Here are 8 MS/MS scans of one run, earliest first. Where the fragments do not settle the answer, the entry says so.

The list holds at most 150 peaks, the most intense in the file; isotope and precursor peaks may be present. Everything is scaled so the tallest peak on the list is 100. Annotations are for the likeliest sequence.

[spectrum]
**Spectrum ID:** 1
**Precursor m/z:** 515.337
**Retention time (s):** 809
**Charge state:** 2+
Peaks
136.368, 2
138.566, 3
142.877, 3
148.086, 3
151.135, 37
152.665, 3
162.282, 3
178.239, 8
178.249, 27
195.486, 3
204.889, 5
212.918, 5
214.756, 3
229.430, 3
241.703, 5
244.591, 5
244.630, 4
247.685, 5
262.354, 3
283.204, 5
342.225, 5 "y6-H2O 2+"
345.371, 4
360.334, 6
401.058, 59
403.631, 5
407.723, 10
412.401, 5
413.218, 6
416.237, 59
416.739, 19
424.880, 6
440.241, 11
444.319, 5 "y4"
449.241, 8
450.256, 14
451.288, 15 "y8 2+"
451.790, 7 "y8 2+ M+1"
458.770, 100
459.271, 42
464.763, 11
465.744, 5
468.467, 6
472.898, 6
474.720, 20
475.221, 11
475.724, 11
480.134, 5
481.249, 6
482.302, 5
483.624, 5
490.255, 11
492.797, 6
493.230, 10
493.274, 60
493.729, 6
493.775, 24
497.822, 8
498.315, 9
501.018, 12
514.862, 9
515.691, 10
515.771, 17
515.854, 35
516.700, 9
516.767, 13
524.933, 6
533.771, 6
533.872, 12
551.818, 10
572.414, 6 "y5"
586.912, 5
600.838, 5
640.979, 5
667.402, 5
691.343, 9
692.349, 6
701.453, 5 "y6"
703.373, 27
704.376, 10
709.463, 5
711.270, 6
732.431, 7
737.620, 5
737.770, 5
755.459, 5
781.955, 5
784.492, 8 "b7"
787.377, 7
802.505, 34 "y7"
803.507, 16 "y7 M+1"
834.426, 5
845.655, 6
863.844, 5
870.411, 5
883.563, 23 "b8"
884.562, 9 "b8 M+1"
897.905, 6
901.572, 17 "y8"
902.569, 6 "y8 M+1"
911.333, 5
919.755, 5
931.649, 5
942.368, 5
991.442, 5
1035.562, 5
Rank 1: KVTEKVVVK - 90%
Formula: C47H88N12O13 | Bonds covered: 7 of 8 | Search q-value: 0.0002 | Species: Homo sapiens

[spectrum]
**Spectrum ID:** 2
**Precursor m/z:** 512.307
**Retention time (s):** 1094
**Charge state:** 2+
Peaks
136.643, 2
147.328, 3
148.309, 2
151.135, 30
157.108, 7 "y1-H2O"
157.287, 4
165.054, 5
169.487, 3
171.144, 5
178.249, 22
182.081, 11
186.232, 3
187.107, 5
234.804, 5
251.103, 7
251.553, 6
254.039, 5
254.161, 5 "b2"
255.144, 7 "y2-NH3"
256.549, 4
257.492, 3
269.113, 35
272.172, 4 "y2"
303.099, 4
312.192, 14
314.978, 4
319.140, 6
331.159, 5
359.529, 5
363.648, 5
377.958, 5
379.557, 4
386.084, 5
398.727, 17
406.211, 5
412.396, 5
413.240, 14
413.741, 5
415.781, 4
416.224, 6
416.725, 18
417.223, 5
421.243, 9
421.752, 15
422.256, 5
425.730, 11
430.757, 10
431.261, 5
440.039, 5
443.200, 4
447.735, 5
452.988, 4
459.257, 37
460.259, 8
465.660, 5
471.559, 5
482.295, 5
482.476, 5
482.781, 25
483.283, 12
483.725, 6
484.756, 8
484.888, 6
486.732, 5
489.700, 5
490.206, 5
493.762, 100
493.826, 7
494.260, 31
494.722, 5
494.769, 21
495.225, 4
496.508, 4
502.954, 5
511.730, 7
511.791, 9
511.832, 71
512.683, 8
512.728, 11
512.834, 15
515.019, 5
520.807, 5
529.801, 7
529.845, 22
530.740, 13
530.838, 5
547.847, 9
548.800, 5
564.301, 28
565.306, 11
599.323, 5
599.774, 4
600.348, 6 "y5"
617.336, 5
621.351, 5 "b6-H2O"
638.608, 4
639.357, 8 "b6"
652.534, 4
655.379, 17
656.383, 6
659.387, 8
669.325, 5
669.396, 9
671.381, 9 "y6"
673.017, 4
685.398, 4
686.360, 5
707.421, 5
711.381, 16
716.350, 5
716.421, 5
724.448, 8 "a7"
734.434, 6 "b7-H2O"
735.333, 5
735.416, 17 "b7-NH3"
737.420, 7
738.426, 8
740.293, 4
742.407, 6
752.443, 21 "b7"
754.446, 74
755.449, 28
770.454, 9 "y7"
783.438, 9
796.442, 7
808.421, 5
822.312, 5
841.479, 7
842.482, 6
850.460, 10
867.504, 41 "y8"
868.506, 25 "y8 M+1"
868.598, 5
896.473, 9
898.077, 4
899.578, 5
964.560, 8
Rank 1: RPVASQLPR - 80% or RPLGSIQRP - 5%
More than one sequence is compatible with the scan.

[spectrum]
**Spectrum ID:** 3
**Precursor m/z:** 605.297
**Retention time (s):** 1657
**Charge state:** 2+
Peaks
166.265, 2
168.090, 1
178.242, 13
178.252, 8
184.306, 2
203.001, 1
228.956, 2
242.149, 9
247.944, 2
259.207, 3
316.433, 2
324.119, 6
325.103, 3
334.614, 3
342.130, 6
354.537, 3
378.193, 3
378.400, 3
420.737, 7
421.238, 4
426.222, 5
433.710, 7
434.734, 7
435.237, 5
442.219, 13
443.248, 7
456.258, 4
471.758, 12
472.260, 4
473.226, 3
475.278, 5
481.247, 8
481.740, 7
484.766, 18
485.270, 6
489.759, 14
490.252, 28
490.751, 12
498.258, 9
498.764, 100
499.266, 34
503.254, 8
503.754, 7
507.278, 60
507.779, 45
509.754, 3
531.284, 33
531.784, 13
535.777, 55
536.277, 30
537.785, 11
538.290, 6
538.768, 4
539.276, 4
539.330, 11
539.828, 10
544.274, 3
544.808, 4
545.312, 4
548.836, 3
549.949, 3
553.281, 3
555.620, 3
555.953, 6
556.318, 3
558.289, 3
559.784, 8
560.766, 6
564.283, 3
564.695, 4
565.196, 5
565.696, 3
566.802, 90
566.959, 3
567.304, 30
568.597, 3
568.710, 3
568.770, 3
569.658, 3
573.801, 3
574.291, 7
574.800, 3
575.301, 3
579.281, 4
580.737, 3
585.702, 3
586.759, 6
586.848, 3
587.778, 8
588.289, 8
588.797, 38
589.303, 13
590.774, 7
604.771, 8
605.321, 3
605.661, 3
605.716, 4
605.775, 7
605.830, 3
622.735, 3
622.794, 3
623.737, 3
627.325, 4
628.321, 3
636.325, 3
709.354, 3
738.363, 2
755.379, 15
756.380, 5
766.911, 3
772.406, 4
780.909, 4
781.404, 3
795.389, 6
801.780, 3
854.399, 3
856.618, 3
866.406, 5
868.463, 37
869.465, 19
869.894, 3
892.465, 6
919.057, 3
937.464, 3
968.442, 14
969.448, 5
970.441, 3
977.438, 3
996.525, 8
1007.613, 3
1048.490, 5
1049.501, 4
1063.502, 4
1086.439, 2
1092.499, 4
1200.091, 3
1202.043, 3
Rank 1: no reliable match

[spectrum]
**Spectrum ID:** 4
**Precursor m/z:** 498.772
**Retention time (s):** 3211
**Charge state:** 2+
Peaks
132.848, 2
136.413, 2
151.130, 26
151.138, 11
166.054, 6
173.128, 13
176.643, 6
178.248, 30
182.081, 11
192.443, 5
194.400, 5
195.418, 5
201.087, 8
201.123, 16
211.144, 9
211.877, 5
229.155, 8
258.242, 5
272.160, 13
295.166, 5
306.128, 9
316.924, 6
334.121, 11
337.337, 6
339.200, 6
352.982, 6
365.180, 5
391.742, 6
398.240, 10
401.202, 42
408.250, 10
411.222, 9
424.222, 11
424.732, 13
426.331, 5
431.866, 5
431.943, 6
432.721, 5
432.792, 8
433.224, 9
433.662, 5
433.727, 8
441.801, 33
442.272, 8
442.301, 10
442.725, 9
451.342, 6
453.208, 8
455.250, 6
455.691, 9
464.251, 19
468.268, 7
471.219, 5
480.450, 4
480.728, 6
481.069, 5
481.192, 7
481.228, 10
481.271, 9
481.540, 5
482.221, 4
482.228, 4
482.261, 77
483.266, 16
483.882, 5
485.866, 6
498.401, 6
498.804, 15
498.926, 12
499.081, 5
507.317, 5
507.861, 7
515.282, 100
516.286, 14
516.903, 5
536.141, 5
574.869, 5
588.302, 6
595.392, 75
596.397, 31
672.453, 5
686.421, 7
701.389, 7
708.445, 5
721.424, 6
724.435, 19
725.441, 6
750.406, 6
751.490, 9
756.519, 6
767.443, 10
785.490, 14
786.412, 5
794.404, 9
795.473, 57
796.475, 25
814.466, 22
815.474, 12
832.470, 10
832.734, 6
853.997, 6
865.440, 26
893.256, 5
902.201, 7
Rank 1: unknown

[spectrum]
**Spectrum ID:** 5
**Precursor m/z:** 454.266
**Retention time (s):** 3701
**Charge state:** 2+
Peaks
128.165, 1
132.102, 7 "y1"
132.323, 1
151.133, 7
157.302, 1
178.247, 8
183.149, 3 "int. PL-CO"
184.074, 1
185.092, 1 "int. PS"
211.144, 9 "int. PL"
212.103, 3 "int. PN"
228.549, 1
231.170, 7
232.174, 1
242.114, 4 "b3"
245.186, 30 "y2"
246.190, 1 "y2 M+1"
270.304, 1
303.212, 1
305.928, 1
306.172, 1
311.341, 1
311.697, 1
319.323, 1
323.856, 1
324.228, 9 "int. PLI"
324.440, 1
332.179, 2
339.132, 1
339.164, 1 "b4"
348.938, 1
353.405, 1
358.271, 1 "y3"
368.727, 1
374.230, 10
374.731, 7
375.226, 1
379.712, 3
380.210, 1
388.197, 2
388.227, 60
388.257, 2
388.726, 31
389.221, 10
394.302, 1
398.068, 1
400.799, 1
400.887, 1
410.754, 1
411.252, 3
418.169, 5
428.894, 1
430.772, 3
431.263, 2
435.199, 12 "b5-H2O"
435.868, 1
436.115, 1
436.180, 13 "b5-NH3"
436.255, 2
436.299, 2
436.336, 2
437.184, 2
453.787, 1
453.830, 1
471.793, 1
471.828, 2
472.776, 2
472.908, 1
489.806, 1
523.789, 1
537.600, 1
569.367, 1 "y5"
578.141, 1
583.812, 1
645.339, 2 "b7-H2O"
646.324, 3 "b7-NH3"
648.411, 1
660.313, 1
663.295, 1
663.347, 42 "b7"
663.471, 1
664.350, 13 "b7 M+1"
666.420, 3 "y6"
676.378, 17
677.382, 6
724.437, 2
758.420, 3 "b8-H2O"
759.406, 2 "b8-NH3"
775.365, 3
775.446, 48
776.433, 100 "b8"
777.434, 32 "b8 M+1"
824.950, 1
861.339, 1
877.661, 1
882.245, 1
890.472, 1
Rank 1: GPSPNPLIL - 99%
Formula: C42H70N10O12 | Bonds covered: 5 of 8 | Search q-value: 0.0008 | Species: Homo sapiens

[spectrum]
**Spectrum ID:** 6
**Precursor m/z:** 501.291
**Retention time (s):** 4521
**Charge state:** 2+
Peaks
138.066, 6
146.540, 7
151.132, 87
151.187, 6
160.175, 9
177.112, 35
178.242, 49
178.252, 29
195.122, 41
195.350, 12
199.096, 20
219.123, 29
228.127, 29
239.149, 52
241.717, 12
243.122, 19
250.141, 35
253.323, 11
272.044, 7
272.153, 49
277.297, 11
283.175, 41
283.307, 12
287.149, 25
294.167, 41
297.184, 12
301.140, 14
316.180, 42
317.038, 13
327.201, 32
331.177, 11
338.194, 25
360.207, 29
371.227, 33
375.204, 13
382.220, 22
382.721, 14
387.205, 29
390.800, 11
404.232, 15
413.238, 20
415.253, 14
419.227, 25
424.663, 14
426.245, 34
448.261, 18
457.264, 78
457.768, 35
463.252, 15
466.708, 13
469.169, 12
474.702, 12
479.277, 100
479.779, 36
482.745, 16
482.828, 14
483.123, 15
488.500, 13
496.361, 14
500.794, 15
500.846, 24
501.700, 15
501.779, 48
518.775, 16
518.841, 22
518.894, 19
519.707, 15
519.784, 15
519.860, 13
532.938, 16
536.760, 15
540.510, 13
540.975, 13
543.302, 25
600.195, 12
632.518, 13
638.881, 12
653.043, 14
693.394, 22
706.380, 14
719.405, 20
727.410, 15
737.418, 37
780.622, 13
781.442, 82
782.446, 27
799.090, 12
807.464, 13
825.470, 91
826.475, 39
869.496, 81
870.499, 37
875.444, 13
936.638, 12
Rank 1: no reliable match

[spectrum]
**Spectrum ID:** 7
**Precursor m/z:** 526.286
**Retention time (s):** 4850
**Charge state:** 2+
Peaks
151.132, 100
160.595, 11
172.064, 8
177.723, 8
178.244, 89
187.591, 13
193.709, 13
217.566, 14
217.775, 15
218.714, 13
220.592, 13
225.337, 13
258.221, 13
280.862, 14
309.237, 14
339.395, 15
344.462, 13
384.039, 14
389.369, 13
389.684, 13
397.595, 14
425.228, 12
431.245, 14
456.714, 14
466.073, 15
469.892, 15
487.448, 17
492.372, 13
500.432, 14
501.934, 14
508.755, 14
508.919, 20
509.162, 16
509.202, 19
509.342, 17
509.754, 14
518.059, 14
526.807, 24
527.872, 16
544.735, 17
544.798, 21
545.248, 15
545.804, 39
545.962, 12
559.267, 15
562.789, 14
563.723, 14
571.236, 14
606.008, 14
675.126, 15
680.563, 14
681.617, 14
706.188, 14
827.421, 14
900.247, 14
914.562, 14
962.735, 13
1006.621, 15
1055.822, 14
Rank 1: no confident match

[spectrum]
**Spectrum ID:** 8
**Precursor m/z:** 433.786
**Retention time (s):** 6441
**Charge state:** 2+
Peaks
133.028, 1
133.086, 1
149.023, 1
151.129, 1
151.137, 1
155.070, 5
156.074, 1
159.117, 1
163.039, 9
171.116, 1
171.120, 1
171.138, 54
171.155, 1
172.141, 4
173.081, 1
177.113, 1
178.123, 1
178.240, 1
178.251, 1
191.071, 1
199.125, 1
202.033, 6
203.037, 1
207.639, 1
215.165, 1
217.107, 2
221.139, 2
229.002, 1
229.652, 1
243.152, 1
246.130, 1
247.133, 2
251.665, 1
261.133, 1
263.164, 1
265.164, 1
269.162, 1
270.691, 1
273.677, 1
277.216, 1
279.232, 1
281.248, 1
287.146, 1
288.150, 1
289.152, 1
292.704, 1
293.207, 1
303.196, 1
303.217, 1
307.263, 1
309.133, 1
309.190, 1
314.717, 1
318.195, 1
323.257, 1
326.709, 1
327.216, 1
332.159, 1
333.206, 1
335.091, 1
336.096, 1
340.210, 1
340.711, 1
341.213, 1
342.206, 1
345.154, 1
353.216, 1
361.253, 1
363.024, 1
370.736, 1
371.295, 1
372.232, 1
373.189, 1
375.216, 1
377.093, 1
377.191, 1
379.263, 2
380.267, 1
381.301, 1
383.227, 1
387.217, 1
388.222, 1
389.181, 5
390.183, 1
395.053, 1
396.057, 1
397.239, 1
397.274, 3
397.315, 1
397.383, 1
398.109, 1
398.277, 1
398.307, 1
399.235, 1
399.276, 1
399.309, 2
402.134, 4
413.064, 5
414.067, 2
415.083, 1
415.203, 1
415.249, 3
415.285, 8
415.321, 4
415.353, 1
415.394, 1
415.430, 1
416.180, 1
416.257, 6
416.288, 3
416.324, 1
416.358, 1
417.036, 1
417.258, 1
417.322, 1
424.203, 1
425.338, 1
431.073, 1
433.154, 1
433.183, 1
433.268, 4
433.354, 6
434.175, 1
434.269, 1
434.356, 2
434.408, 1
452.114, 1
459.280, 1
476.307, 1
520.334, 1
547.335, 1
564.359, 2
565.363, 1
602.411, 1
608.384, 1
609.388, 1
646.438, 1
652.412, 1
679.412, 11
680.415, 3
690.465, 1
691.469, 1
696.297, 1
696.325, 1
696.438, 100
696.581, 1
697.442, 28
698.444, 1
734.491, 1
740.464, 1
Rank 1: unidentified

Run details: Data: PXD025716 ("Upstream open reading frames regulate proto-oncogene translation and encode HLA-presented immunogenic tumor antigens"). Sample species: Homo sapiens. Immunopeptidome study searching for HLA class I ligands derived from upstream open reading frames (uORFs) in malignant and benign tissues to find tumor-associated antigens. This deposit holds only benign CD34-enriched hematopoietic progenitor cells from five donors, each measured in 3 to 5 technical replicate injections. Sample details: material: CD34-enriched hematopoietic progenitor cells from mobilized blood; clinical group: benign (no hematological malignancy); extract: HLA class I peptides (W6/32 immunoaffinity); method: nano-LC-MS/MS, Orbitrap Fusion Lumos, CID, positive. There was no protease digestion in this experiment. Spectra were acquired by CID fragmentation.